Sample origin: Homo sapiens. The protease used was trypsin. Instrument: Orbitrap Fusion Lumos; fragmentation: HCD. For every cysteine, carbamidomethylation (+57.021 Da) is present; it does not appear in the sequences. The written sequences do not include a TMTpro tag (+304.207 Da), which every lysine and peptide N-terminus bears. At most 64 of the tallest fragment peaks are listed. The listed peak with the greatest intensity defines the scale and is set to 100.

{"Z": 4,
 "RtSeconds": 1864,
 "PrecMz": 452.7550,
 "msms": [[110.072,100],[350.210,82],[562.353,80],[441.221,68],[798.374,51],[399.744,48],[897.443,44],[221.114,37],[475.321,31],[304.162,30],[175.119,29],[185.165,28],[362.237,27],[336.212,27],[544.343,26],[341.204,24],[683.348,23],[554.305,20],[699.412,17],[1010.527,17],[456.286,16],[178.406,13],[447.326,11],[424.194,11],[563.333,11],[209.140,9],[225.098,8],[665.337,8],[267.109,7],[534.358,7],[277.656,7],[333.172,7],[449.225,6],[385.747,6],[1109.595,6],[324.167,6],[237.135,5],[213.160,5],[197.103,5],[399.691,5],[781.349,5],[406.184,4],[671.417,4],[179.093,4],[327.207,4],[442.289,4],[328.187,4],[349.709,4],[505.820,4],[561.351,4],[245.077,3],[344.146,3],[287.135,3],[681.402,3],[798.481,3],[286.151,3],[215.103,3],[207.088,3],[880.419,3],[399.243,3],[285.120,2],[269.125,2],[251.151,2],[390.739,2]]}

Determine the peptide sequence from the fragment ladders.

From precursor m/z 452.7550 and charge 4+, the neutral mass comes to 1806.991 Da.

y ladder as read from the C-terminus, with water plus a proton (19.018) as the base:
y1 175.119: +156.101 = R
y2 304.162: +129.043 = E
y3 441.221: +137.059 = H
y4 554.305: +113.084 = L/I
y5 683.348: +129.043 = E
y6 798.374: +115.026 = D
y7 897.443: +99.069 = V
y8 1010.527: +113.084 = L/I
y9 1109.595: +99.068 = V
From the last y ion to the whole peptide (MH+): 698.40 = unidentified residues

The b-ion series, read from the N-terminus, with a start of 1.007 (one proton):
b1 362.237: +361.230 = G with the terminal +304.21
b2 475.321: +113.084 = L/I
b3 562.353: +87.032 = S
b4 699.412: +137.059 = H
b5 798.481: +99.069 = V

The spectrum matches GISHVIVDEIHER, whose calculated mass is 1806.991 Da. Note that the steps do not separate L from I.

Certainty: very strong, 99%
Annotated peaks: 175.119 y1, 304.162 y2, 441.221 y3, 221.114 y3 2+, 554.305 y4, 277.656 y4 2+, 683.348 y5, 798.374 y6, 399.691 y6 2+, 897.443 y7, 449.225 y7 2+, 1010.527 y8, 1109.595 y9, 362.237 b1, 475.321 b2, 562.353 b3, 699.412 b4, 350.210 b4 2+, 798.481 b5, 399.744 b5 2+, 456.286 b6 2+, 505.820 b7 2+, 563.333 b8 2+, 286.151 y2-H2O, 287.135 y2-NH3, 424.194 y3-NH3, 665.337 y5-H2O, 333.172 y5-H2O 2+, 781.349 y6-NH3, 880.419 y7-NH3, 544.343 b3-H2O, 681.402 b4-H2O, 341.204 b4-H2O 2+, 390.739 b5-H2O 2+, 447.326 a2, 534.358 a3, 671.417 a4, 185.165 int(VI-CO), 197.103 int(SH-CO), 207.088 int(SH-H2O), 209.140 int(HV-CO), 213.160 int(VI), 215.103 int(VD), 225.098 int(SH), 237.135 int(HV), 245.077 int(DE), 251.151 int(IH), 267.109 int(HE), 324.167 int(SHV), 328.187 int(IVD), 344.146 int(VDE), 110.072 H immonium